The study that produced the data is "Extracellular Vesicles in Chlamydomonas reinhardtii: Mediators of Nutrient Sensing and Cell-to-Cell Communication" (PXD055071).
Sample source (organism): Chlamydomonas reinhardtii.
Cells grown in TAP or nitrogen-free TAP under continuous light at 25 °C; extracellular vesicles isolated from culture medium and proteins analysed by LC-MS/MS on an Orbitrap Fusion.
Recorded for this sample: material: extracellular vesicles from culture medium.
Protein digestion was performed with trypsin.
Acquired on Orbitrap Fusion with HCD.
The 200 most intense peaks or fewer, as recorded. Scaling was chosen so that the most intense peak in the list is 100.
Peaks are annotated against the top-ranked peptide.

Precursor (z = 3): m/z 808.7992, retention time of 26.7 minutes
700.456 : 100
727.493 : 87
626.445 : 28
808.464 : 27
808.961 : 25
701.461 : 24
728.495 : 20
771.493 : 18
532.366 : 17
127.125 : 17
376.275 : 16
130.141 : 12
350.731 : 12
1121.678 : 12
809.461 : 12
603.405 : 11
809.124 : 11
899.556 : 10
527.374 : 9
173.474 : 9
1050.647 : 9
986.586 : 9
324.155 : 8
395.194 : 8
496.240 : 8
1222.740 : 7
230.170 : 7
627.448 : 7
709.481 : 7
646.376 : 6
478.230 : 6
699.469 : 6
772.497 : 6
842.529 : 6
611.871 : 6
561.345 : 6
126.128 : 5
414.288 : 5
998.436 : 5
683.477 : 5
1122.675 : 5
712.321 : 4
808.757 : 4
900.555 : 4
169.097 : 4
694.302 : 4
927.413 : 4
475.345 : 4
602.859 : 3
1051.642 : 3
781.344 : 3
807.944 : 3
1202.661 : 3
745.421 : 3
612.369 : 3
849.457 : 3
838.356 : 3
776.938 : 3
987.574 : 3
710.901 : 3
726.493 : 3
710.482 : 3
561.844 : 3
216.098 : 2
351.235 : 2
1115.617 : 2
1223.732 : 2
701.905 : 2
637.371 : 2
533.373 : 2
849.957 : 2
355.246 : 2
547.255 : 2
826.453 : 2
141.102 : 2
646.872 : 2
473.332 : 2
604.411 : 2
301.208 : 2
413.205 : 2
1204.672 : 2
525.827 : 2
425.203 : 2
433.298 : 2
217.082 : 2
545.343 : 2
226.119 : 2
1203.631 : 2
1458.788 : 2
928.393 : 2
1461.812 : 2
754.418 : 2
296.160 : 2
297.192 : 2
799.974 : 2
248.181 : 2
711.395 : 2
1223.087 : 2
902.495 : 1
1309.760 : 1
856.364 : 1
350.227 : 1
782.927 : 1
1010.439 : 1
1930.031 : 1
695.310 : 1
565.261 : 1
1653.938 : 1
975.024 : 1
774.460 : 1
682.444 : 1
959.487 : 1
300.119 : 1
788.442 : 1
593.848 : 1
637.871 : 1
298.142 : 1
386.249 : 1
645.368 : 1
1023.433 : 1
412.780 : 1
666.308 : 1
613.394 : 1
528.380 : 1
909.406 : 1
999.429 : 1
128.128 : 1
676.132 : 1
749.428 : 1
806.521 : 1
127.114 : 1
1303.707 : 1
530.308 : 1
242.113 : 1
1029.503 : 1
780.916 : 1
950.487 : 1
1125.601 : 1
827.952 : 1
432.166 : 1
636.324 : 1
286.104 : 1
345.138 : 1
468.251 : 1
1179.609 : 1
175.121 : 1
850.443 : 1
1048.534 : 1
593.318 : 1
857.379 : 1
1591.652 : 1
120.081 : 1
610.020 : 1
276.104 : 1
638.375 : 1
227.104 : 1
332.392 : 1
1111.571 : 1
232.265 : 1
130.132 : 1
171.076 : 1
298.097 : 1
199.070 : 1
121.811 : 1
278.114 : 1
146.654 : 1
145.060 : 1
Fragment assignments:
376.275 y1
475.345 y2
532.366 y3
603.405 y4
700.456 y5
350.731 y5 2+
771.493 y6
386.249 y6 2+
842.529 y7
899.556 y8
986.586 y9
1115.617 y10
1202.661 y11
1303.707 y12
849.457 y16 2+
301.208 b1
414.288 b2
527.374 b3
626.445 b4
727.493 b5
1050.647 b8
1121.678 b9
1309.760 b11
593.318 y11-NH3 2+
709.481 b5-H2O
141.102 int(AP-CO)
145.060 int(SG)
169.097 int(AP)
199.070 int(SE-H2O)
216.098 int(SGA)
217.082 int(SE)
226.119 int(PAG)
227.104 int(PE)
296.160 int(TPP)
298.142 int(PEA)
324.155 int(PPE)
345.138 int(ESGA)
395.194 int(PPEA)
425.203 int(TPPE)
496.240 int(PPEAT)
230.170 tag ion
126.128 reporter ion
127.125 reporter ion
128.128 reporter ion
130.132 reporter ion
130.141 reporter ion
351.235 y5 2+ 13C
528.380 b3 13C
533.373 y3 13C
604.411 y4 13C
627.448 b4 13C
701.461 y5 13C
710.482 b5-H2O 13C
728.495 b5 13C
772.497 y6 13C
849.957 y16 2+ 13C
900.555 y8 13C
1051.642 b8 13C
1122.675 b9 13C
Candidates, best first:
* (+229.16)-ALLVTPPEATSESGAAPAGVK(+229.16) 99%
Chemical formula: C102[13C]8H184N24[15N]2O34
Calculated monoisotopic mass: 2423.3677 Da
Mass error: +3.3 ppm
Intensity explained: 65%
Source protein: Uncharacterized protein (CHLRE_10g432450v5, A0A2K3D9Y6)
Taxon: Chlamydomonas reinhardtii
Residues whose order the peaks leave open: P6-E8